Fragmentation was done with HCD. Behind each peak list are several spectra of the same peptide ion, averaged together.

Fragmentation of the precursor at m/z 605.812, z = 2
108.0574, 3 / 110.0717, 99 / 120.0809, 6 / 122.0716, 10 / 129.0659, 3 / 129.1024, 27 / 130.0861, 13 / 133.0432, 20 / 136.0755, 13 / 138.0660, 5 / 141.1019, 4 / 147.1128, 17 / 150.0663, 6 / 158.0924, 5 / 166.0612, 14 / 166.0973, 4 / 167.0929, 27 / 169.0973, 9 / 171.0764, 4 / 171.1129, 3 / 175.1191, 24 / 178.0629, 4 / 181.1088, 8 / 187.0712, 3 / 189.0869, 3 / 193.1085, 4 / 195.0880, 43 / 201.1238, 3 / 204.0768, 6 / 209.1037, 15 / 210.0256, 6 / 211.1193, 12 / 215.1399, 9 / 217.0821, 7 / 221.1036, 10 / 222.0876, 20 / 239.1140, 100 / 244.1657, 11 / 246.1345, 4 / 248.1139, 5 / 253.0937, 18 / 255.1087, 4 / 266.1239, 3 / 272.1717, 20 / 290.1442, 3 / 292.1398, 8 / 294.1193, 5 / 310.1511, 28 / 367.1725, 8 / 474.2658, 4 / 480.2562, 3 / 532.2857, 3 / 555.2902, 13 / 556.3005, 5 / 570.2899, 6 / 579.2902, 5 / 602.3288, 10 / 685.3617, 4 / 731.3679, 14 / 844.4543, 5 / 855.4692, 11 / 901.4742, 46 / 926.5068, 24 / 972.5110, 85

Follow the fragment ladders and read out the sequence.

Since the precursor at m/z 605.812 has charge 2+, its neutral mass is 1209.609 Da.

Beginning at water plus a proton (19.018), read the y ions from the C-terminus:
y1 175.1191: +156.1013 = R
y2 290.1442: +115.0251 = possibly D
y4 474.2658: +184.1216 = tentatively A + L/I, order unknown
y5 602.3288: +128.0630 = Q
y6 731.3679: +129.0391 = E
y7 844.4543: +113.0864 = L/I
y8 901.4742: +57.0199 = G
y9 972.5110: +71.0368 = A
Remaining mass between the last y ion and MH+: 238.11 = tentatively H + T, order unknown

b series, read from the N-terminus, beginning at a proton (1.007):
b2 239.1140: +238.1067 = tentatively H + T, order unknown
b3 310.1511: +71.0371 = A
b4 367.1725: +57.0214 = G
b5 480.2562: +113.0837 = L/I

These singly charged ions give only part of the sequence: <gap 238.1067>AGLEQ<gap 184.1216><gap 115.0251>R. Leu and Ile weigh the same, so both are written L.

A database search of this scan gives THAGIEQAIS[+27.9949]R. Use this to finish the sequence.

- TH: calculated 238.107, observed 238.1067
- AI: calculated 184.121, observed 184.1216
- S[+27.9949]: calculated 115.027, observed 115.0251
Total: 1209.610 Da calculated, 1209.609 Da from the precursor.

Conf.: confident
Labelled peaks: 110.0717 is imm. H | 129.0659 is AG internal | 158.0924 is y1-NH3 | 171.1129 is GI internal | 175.1191 is y1 | 181.1088 is HA-CO internal | 209.1037 is HA internal | 211.1193 is a2 | 221.1036 is b2-H2O | 239.1140 is b2 | 266.1239 is HAG internal | 290.1442 is y2 | 292.1398 is b3-H2O | 310.1511 is b3 | 367.1725 is b4 | 474.2658 is y4 | 480.2562 is b5 | 555.2902 is y10(2+) | 602.3288 is y5 | 731.3679 is y6 | 844.4543 is y7 | 901.4742 is y8 | 972.5110 is y9